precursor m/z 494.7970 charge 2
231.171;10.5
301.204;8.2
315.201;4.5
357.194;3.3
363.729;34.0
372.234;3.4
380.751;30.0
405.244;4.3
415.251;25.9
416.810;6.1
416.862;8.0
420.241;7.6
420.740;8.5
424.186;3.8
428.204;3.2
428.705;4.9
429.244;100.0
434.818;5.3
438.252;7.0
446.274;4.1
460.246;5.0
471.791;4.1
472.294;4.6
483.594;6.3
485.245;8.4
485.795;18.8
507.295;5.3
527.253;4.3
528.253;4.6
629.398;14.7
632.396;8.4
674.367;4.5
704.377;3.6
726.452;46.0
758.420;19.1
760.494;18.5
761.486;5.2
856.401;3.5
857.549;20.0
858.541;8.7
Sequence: MPKKSSVVL (almost certain)
PTMs: none
Elemental formula: C44H81N11O12S
Theoretical neutral mass: 987.5787 Da
Share of listed intensity explained: 50%
Backbone bonds with an ion: 5 of 8
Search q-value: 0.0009
Species: Homo sapiens
Order taken from the database: K4-V7
Ions assigned:
y2 231.171
y6 632.396
y7 760.494
y7++ 380.751
y8 857.549
b3 357.194
b7 758.420
b8++ 429.244
y7-NH3++ 372.234
b8-H2O++ 420.241
b8-NH3++ 420.740
precursor-H2O++ 485.795

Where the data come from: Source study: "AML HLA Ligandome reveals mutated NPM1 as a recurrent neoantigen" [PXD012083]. Organism: Homo sapiens. Conditions of this sample: material: peripheral blood mononuclear cells; clinical group: acute myeloid leukemia; extract: HLA-bound peptides (immunoprecipitation). No protease step here; the peptides were measured undigested. The method of fragmentation was CID.